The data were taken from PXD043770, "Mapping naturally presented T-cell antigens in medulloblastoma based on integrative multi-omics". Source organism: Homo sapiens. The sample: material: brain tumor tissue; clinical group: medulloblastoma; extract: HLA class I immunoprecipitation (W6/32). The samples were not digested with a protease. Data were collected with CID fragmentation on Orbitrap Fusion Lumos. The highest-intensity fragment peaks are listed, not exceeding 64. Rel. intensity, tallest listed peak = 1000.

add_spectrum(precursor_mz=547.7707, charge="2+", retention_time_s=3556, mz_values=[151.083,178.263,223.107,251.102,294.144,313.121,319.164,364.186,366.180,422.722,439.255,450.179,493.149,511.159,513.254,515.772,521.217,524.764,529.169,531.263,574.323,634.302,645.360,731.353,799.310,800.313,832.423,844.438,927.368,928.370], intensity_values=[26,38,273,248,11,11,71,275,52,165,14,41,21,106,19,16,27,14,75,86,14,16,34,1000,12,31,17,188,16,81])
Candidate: SYLPLAHM[Oxidation]F
Confidence: 99%
Calculated mass: 1093.5267 Da | Mass error: +0.2 ppm | Matched intensity: 79% | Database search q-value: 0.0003 | Protein: Long-chain-fatty-acid--CoA ligase 5 (ACSL5, Q9ULC5) | Residues: 303-311 | Species: Homo sapiens | Neutral mass: 1093.527 Da
Fragment assignments: 223.107 a2+, 251.102 b2+, 313.121 y2+, 364.186 b3+, 366.180 y6++, 422.722 y7++, 450.179 y3+, 515.772 precursor-CH4SO++, 521.217 y4+, 574.323 b5+, 634.302 y5+, 645.360 b6+, 731.353 y6+, 844.438 y7+